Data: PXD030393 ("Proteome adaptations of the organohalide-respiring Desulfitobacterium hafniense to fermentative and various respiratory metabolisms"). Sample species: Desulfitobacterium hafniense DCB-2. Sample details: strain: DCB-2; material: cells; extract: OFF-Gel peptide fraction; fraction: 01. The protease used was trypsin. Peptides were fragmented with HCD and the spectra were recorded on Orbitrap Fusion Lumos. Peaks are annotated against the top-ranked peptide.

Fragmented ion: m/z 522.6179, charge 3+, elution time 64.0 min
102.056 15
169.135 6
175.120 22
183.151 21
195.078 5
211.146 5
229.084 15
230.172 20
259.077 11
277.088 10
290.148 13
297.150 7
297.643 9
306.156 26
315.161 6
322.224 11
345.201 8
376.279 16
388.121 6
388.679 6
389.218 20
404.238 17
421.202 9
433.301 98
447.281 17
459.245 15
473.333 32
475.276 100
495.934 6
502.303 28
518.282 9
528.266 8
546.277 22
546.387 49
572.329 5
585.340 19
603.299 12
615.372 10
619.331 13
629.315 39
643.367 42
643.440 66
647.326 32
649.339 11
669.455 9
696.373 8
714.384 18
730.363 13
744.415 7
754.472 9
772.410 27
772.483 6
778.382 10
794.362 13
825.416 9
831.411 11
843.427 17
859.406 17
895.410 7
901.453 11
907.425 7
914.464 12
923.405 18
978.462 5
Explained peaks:
y1 +K[+229.1629] 376.279
y2 +G 433.301
y3 +L 546.387
y4 +P 643.440
y4(2+) 322.224
y5 +E 772.483
b1 +[+229.1629]-D 345.201
b2 +N 459.245
b3 +S 546.277
b4 +T 647.326
b5 +M[+15.9949] 794.362
b6 +E 923.405
y5-H2O 754.472
b3-H2O 528.266
b4-H2O 629.315
b5-CH4SO 730.363
b6-CH4SO 859.406
a3 518.282
a4 619.331
a6 895.410
Imm-E 102.056
intact tag 230.172
Call: [+229.1629]-DNSTM[+15.9949]EPLGK[+229.1629] (confidence 99%)
Calculated mass: 1564.8173 Da | Explained intensity: 44% | Cleavages seen: 9 of 9 | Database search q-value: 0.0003 | Protein's organism: Desulfitobacterium hafniense | Measured neutral mass: 1564.832 Da | Order taken from the database: none